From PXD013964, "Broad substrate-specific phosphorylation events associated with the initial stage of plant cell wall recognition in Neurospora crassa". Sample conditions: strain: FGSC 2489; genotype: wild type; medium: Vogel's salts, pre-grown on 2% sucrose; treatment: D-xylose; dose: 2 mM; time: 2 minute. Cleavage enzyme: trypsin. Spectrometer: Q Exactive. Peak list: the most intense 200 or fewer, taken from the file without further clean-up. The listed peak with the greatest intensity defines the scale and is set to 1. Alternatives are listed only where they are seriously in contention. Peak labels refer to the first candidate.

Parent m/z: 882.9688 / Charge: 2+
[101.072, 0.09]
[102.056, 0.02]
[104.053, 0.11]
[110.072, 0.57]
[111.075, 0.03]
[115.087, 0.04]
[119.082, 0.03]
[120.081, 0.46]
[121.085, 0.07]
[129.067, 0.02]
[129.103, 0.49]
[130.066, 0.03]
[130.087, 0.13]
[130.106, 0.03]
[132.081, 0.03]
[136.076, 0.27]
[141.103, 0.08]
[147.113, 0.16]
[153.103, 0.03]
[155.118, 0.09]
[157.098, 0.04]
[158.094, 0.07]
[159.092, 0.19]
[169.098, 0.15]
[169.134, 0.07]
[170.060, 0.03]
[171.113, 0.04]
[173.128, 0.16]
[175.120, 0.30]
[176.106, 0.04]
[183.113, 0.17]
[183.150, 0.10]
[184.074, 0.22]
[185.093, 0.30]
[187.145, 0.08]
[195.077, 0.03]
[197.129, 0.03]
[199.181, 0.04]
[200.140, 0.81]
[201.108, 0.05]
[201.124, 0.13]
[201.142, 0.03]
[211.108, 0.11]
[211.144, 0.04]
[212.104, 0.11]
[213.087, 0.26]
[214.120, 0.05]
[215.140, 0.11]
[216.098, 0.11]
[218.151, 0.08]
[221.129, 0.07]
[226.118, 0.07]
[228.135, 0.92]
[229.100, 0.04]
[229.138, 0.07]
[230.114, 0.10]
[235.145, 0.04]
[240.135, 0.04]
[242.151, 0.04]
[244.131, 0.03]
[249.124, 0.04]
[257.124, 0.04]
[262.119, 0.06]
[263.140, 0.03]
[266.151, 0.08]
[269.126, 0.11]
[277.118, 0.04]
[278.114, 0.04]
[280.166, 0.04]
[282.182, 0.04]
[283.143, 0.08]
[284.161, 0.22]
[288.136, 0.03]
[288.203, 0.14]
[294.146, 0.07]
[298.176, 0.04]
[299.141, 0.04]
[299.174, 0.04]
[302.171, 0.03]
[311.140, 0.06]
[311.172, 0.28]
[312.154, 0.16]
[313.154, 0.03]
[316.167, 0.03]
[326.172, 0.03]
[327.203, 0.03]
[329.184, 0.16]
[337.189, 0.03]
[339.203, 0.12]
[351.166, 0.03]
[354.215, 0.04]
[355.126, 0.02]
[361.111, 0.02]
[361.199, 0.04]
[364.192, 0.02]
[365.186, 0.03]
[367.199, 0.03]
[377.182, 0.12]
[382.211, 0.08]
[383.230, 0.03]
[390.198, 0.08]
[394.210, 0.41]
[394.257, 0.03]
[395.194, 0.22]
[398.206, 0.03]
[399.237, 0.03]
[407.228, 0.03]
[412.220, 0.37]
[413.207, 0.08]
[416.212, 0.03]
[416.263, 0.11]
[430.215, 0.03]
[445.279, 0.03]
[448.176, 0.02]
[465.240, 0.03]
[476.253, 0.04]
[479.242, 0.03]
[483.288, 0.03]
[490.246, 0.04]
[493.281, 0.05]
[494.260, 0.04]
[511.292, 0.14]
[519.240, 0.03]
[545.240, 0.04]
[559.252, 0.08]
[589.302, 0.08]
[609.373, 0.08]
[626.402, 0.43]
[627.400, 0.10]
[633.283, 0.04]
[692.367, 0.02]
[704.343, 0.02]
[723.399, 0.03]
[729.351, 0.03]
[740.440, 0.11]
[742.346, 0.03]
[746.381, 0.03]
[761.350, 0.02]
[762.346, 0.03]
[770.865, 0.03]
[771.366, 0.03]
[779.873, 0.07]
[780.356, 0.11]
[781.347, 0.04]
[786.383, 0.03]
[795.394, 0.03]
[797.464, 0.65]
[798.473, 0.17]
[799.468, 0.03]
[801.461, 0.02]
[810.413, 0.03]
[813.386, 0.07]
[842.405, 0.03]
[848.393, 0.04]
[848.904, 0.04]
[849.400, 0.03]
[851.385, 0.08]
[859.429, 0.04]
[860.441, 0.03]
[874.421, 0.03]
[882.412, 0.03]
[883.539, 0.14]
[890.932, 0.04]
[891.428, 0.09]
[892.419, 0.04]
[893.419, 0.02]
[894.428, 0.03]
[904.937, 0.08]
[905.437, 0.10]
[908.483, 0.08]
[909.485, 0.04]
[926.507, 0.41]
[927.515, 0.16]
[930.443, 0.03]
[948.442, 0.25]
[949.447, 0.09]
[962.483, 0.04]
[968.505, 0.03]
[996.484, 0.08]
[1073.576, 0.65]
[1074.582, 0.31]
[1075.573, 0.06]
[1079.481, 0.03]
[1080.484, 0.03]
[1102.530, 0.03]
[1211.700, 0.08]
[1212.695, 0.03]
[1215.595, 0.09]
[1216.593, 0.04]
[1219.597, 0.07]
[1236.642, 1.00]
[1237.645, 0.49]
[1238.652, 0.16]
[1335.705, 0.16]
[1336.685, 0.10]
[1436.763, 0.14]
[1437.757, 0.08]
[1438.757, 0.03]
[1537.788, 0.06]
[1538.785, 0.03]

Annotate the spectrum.
imm Q = 101.072; imm E = 102.056; imm F = 120.081; imm F+i = 121.085; imm Y = 136.076; y(1)-17 = 158.094; internal TV-28 = 173.128; y(1) = 175.120; internal TV-18 = 183.113; internal PL-28 = 183.150; internal LT-28 = 187.145; internal LT-18 = 197.129; a(2) = 200.140; internal TV = 201.124; a(2)+i = 201.142; b(2)-17 = 211.108; internal PL = 211.144; internal NP = 212.104; internal LT = 215.140; b(2) = 228.135; b(2)+i = 229.138; internal VY-28 = 235.145; internal LQ = 242.151; internal FE-28 = 249.124; internal VY = 263.140; internal GNP = 269.126; internal FE = 277.118; internal YF-28 = 283.143; internal TTV-18 = 284.161; y(2) = 288.203; internal TTV = 302.171; internal YF = 311.140; b(3)-18 = 311.172; b(3)-17 = 312.154; b(3)-17+i = 313.154; b(3) = 329.184; internal PLQ = 339.203; internal GNPL = 382.211; y(7)^2 = 399.237; b(4)-18 = 412.220; b(4)-17 = 413.207; y(3) = 416.263; b(5)-18 = 511.292; y(5)-17 = 609.373; y(5) = 626.402; y(5)+i = 627.400; b(6) = 692.367; y(6) = 740.440; y(7) = 797.464; y(7)+i = 798.473; y(8)-18 = 908.483; y(8)-18+i = 909.485; y(8) = 926.507; y(8)+i = 927.515; y(9) = 1073.576; y(9)+i = 1074.582; y(10)-17 = 1219.597; y(10) = 1236.642; y(10)+i = 1237.645; y(10)+2i = 1238.652; y(11) = 1335.705; y(12) = 1436.763; y(12)+i = 1437.757; y(12)+2i = 1438.757; y(13) = 1537.788; y(13)+i = 1538.785

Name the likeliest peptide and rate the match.
NLTTVYFEGNPLQLR, 99%

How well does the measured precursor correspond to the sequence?
Calculation gives m/z 882.9676, hence an error of +1.4 ppm.

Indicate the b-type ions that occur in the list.
b2, b3 and b6.

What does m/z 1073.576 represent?
The annotation at m/z 1073.576 is y(9), which stands for the last 9 residues (FEGNPLQLR), charge 1+.